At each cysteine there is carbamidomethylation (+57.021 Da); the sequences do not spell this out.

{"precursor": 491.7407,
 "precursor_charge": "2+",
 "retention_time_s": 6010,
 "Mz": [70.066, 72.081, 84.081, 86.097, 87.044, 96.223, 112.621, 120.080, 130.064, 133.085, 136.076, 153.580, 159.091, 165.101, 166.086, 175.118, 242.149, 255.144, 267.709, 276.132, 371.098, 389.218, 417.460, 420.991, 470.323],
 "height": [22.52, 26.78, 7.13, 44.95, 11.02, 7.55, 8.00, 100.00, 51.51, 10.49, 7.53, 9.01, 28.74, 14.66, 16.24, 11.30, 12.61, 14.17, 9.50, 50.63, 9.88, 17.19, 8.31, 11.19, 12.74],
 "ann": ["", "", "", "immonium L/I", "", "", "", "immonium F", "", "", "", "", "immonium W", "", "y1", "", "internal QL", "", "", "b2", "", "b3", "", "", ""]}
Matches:
* FQLQWNF, probability 55%
* something else, probability 45%

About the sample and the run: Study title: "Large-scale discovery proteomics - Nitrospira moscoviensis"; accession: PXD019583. Origin (species): Nitrospira moscoviensis. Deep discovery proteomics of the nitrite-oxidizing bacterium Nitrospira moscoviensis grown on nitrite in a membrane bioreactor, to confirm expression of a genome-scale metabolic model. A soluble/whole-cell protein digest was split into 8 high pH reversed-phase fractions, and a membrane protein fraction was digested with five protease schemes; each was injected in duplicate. The sample: run type: fraction series; strain: M-1; genome: NZ_CP011801.1; material: cells; medium: NOB mineral salts medium with nitrite; setting: membrane bioreactor, steady state; extract: soluble protein fraction, high pH reversed-phase fractionated; fraction: high pH fraction 7. The digest was prepared with trypsin. Mass spectrometer used: Q Exactive.